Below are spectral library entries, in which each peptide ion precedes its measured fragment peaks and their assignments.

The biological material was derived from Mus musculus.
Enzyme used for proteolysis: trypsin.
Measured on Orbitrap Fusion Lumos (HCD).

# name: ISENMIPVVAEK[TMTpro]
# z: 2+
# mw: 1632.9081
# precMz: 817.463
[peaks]
> 1480.747 4
> 1125.594 4
> 1125.175 3
> 1060.678 6
> 1059.677 4 y7
> 947.592 100 y6 M+1
> 946.590 85 y6
> 945.584 4
> 929.578 5
> 767.928 4
> 750.470 25 y4
> 669.947 3
> 651.401 44 y3
> 643.387 3
> 643.315 5
> 580.363 30 y2
> 575.251 19 b5
> 559.222 4
> 558.226 11 b5-17
> 557.239 8 b5-18
> 530.231 13
> 512.272 6
> 512.216 5
> 499.250 18
> 496.275 4 internal-PVVAE
> 482.225 10
> 481.238 3
> 468.283 3
> 462.165 28 internal-SENM
> 451.320 41 y1
> 444.208 10 b4
> 444.154 7
> 434.169 10
> 428.193 4
> 427.182 5 b4-17
> 427.127 5
> 399.190 4
> 388.288 5
> 386.167 12
> 381.214 4
> 375.134 7 internal-ENM
> 368.182 5
> 367.234 4 internal-PVVA
> 359.176 21 internal-NMI
> 357.122 5 internal-ENM-18
> 331.125 29 internal-SEN
> 323.226 5
> 313.115 4 internal-SEN-18
> 312.156 5 b3-18
> 305.214 11 whole tag
> 303.130 5
> 296.197 9 internal-PVV
> 289.140 3
> 276.570 3
> 269.260 4
> 269.186 3
> 263.649 3
> 246.091 17
> 245.438 3
> 245.130 4
> 244.092 9
> 230.170 15
> 226.082 7
> 218.096 6
> 217.675 3
> 217.081 12
> 210.025 10
> 201.123 6 b2
> 197.129 15
> 184.533 3
> 183.114 3 b2-18
> 178.267 5
> 178.258 23
> 178.053 4
> 175.119 3
> 173.128 4 a2
> 173.070 3
> 170.093 6
> 169.133 13
> 156.521 3
> 150.363 3
> 149.194 3
> 149.187 5
> 149.177 5
> 149.169 8
> 149.160 14
> 149.149 30
> 149.139 14
> 149.130 11
> 149.121 6
> 149.112 3
> 149.104 2
> 149.044 2
> 113.763 2
> 113.017 2
> 110.071 3
> 105.287 2
> 104.053 2 Imm-M
> 100.805 2
> 100.470 2
$$$$
Certainty: 99%

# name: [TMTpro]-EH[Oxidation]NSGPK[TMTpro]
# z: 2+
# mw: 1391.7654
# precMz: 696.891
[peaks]
> 1265.657 3
> 1262.640 3
> 1238.655 100
> 1237.658 93
> 1236.652 59
> 1235.649 49
> 1232.639 78
> 1220.637 19
> 1219.626 10
> 1218.631 8
> 1217.630 7
> 1215.612 12
> 1214.622 5
> 1207.628 5
> 1202.634 4
> 1177.548 8
> 1163.609 27
> 1161.608 5
> 1160.597 3
> 1159.548 2
> 1145.593 5
> 1090.521 4
> 1088.567 16
> 1084.533 5
> 1082.548 5
> 1080.541 3
> 1078.515 3
> 1072.512 5
> 1008.496 4
> 981.957 2
> 960.469 13
> 959.524 8 y6
> 942.497 17 y6-17
> 876.908 2
> 861.475 4
> 848.396 21
> 847.389 11
> 845.409 29 b5
> 827.399 6 b5-18
> 806.547 2
> 806.472 9 y5
> 797.456 6
> 788.387 19 b4
> 770.373 4 b4-18
> 761.361 10
> 760.398 10
> 703.338 2
> 701.356 12 b3
> 692.427 16 y4
> 688.376 10 precursor-17^2+
> 687.885 6 precursor-18^2+
> 677.002 6
> 673.360 3 a3
> 661.437 2
> 647.865 3
> 643.325 2
> 642.993 2
> 632.301 4
> 605.395 26 y3
> 604.340 3
> 587.311 8 b2
> 548.373 37 y2
> 516.248 18
> 497.271 2
> 470.041 3
> 451.320 12 y1
> 451.283 14
> 449.970 4
> 446.236 6
> 434.257 16 b1
> 431.779 2
> 394.255 3
> 388.288 7
> 376.136 4
> 323.224 7
> 317.192 3
> 305.215 11 whole tag
> 292.054 2
> 285.119 2
> 252.098 2
> 232.177 11
> 230.170 36
> 217.081 5
> 216.097 6
> 210.026 8
> 199.071 3
> 178.266 8
> 178.256 11
> 178.053 3
> 175.156 3
> 175.118 5
> 173.149 4
> 171.076 2
> 158.964 2
> 137.632 2
> 137.627 3
> 137.521 2
> 137.516 3
> 136.958 2
> 110.071 3 Imm-H
$$$$
Certainty: 90%

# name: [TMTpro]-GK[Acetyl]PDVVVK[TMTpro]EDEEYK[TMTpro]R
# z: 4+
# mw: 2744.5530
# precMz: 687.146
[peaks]
> 1563.892 5
> 1562.887 5
> 1272.638 6 y7
> 1232.668 9
> 1229.149 6
> 1228.150 5
> 1221.677 4
> 1213.146 15
> 1209.165 11
> 1207.148 5
> 1186.667 6
> 1180.141 5
> 1143.607 9 y6
> 1115.614 5
> 1107.618 54 y13^2+
> 1107.113 5
> 1041.627 9 b7
> 1030.061 14
> 1029.055 5
> 1028.566 12 y5
> 1028.054 5
> 1001.577 11 y11^2+
> 989.048 7
> 983.468 5
> 952.044 18 y10^2+
> 942.559 12 b6
> 924.021 22 b11^2+
> 923.519 6
> 921.515 4
> 902.510 22 y9^2+
> 899.529 5 y4
> 873.480 15
> 873.156 7
> 872.487 10
> 872.146 6
> 863.485 100
> 862.815 77
> 862.481 44
> 862.147 4
> 859.503 31 b10^2+
> 857.813 17
> 857.480 8
> 856.806 5
> 852.977 15 y8^2+
> 844.477 8
> 843.492 15 b5
> 839.470 17
> 838.802 6
> 833.802 7
> 814.460 10
> 801.992 10 b9^2+
> 795.453 7 y14^3+
> 744.422 51 b4
> 738.747 16 y13^3+
> 737.468 6 b8^2+
> 725.382 5
> 682.892 8 precursor-17^4+
> 682.643 5 precursor-18^4+
> 681.048 5
> 668.056 28 y11^3+
> 655.356 6
> 636.826 6 y7^2+
> 635.029 8 y10^3+
> 602.011 4 y9^3+
> 587.366 9
> 572.303 12 y6^2+
> 562.315 5
> 532.342 67 b2
> 531.339 5
> 514.789 68 y5^2+
> 514.288 5
> 504.346 9 a2
> 451.321 6
> 450.267 15 y4^2+
> 432.087 8
> 431.087 6
> 430.092 5
> 422.249 5 b5^2+
> 408.251 6
> 388.288 10
> 385.746 12 y3^2+
> 381.213 6
> 379.263 10
> 378.221 9
> 377.226 10
> 372.714 6 b4^2+
> 362.236 8 b1
> 361.026 7
> 360.029 7
> 323.225 7
> 321.209 5
> 305.215 13 whole tag
> 232.177 4
> 230.170 35
> 213.087 18 internal-PD
> 210.025 5
> 178.266 10
> 178.256 15
> 175.119 22 y1
> 173.149 4
$$$$
Certainty: 90%

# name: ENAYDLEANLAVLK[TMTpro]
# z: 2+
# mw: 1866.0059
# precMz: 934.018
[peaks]
> 1439.804 4
> 1392.514 5
> 1376.951 5
> 1235.567 6
> 1166.815 5
> 1161.718 8 y8
> 1118.974 4
> 1088.488 12
> 1070.473 6
> 1060.498 5
> 1053.733 10
> 1032.678 15 y7
> 961.642 17 y6
> 940.640 16
> 925.426 19
> 907.417 13
> 847.594 12 y5
> 824.381 9
> 786.529 4
> 734.511 40 y4
> 733.374 6
> 688.978 10
> 688.295 5 b6-18
> 665.454 5
> 664.350 19
> 663.474 31 y3
> 661.286 6
> 635.266 4
> 598.365 9
> 593.222 8 b5
> 583.910 4
> 575.211 15 b5-18
> 564.404 75 y2
> 543.243 5
> 541.343 13
> 541.297 5
> 535.305 11
> 526.818 5
> 522.359 7
> 517.812 10
> 517.307 9
> 483.300 5
> 464.176 4 internal-NAYD
> 461.307 4
> 452.286 7
> 451.321 100 y1
> 442.274 14
> 434.257 10
> 433.173 5
> 432.189 5
> 429.197 5 internal-DLEA
> 426.257 9
> 417.713 5
> 415.163 5
> 414.281 5
> 412.260 9
> 408.707 4
> 392.182 4 internal-YDL
> 389.184 5
> 388.288 14
> 381.215 4
> 376.724 8
> 353.182 5
> 350.135 12 internal-AYD
> 349.150 5 internal-NAY
> 323.226 24
> 315.130 17 b3
> 305.215 31 whole tag
> 299.171 7 internal-ANL
> 297.120 14 b3-18
> 279.098 7
> 269.125 8
> 261.123 4
> 256.181 4
> 254.150 4
> 248.194 6
> 246.391 4
> 244.093 12 b2
> 243.134 4
> 233.129 11
> 232.177 4
> 230.171 35
> 229.118 5
> 226.083 15 b2-18
> 222.157 4
> 211.144 5
> 207.113 5
> 186.087 6
> 185.165 9
> 183.150 7
> 178.261 55
> 176.160 4
> 175.119 5
> 159.092 6
> 155.082 4
> 151.725 3
> 136.076 41 Imm-Y
> 120.081 19
> 110.071 7
> 101.071 3
$$$$
Certainty: 90%

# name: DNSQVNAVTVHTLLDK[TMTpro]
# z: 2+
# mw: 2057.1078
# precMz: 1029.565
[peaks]
> 1607.801 9 b15
> 1514.882 13 y11
> 1492.746 8
> 1400.844 7 y10
> 1329.806 15 y9
> 1266.602 8 b12
> 1263.168 6
> 1230.738 50 y8
> 1212.734 12 y8-18
> 1165.556 9 b11
> 1129.693 26 y7
> 1111.679 7 y7-18
> 1079.647 6
> 1012.614 24 y6-18
> 949.531 6
> 929.582 32
> 929.434 6 b9
> 911.428 9 b9-18
> 894.395 7
> 893.563 91 y5
> 893.414 6
> 879.496 7
> 875.563 5
> 870.483 7
> 828.380 6 b8
> 811.361 9 b8-17
> 792.516 60 y4
> 729.315 28 b7
> 712.294 21 b7-17
> 711.306 6 b7-18
> 700.932 6 y10^2+
> 695.266 12
> 684.298 7
> 679.432 62 y3
> 665.405 8 y9^2+
> 641.254 12 b6-17
> 624.228 9
> 615.872 6 y8^2+
> 580.310 16
> 578.240 5
> 566.348 57 y2
> 552.313 7
> 544.238 31 b5
> 527.211 11 b5-17
> 526.226 9 b5-18
> 515.815 11
> 509.200 7
> 506.809 15
> 467.263 10
> 451.320 100 y1
> 445.167 33 b4
> 439.231 10 internal-TVHT
> 429.210 10 internal-NSQV
> 428.142 18 b4-17
> 427.157 32 b4-18
> 421.221 7
> 412.184 6
> 410.131 14
> 388.287 14
> 368.194 12
> 352.199 6 internal-HTL
> 340.123 6
> 338.184 11 internal-TVH
> 334.136 19
> 330.141 9 internal-NSQ
> 325.150 7
> 317.110 28 b3
> 316.126 16
> 313.115 7
> 305.215 17 whole tag
> 300.082 6 b3-17
> 299.099 20 b3-18
> 297.155 5
> 285.156 14 internal-VNA
> 239.114 11 internal-HT
> 230.170 20
> 230.077 60 b2
> 228.134 7 internal-QV
> 223.201 5
> 216.098 19 internal-SQ
> 212.066 7 b2-18
> 198.087 6 internal-SQ-18
> 186.087 7 internal-NA
> 185.056 6
> 178.267 8
> 178.257 31
> 149.196 6
> 149.183 8
> 149.177 10
> 149.170 10
> 149.163 23
> 149.156 20
> 149.149 56
> 149.141 21
> 149.134 21
> 149.128 10
> 149.121 7
> 149.114 7
> 149.102 6
> 110.071 20 Imm-H
$$$$
Certainty: 99%